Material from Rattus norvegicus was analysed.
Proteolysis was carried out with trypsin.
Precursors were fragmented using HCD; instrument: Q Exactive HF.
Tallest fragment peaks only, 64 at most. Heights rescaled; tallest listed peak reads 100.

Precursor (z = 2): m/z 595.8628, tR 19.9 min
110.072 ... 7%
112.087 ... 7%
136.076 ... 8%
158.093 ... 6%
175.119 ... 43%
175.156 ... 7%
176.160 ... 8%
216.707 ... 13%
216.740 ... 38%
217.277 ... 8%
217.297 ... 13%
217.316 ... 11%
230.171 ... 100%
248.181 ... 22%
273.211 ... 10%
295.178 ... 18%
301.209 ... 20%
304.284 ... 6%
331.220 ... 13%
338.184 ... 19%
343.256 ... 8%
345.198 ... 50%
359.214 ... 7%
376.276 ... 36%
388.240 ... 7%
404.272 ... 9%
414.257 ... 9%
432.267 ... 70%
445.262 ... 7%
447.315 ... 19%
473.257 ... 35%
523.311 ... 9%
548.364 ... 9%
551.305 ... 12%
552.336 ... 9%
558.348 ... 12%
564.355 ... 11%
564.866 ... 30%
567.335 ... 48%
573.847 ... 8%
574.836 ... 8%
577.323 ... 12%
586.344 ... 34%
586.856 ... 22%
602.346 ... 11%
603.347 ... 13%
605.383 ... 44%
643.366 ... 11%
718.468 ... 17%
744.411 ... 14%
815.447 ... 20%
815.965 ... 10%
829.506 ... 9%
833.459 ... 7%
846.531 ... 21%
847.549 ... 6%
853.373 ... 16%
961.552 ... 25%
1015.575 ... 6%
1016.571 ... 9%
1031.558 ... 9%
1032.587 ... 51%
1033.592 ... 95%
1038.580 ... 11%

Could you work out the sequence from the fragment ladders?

The 2+ precursor ion, m/z 595.8628, has neutral mass 1189.711 Da.

Here is the y series, read from the C-terminus and starting from water plus a proton (19.018):
y1 376.276: +357.258 = K(+229.16)
y2 447.315: +71.039 = A
y3 548.364: +101.049 = T
y4 605.383: +57.019 = G
y5 718.468: +113.085 = L/I
y6 846.531: +128.063 = Q
Subtracting the last y ion from MH+: 344.19 = D with the terminal +229.16

b series, reading in from the N-terminus, initial value a proton (1.007):
b1 345.198: +344.191 = D with the terminal +229.16
b2 473.257: +128.059 = Q
b3 586.344: +113.087 = L/I
b4 643.366: +57.022 = G
b5 744.411: +101.045 = T
b6 815.447: +71.036 = A
MH+ minus water minus the last b ion: 357.26 = K(+229.16)

Peptide matched to the spectrum: (tmt)-DQLGTAK(tmt), computed mass 1189.707 Da. Telling L from I takes more than these masses.

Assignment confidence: confident
What each peak is: {"cleaved tag": 230.171, "b1": 345.198, "y1": 376.276, "a2": 445.262, "y2": 447.315, "b2": 473.257, "y3": 548.364, "a3": 558.348, "b3": 586.344, "parent-H2O²⁺": 586.856, "y4": 605.383, "b4": 643.366, "y5": 718.468, "b5": 744.411, "b6": 815.447, "y6-NH3": 829.506, "y6": 846.531}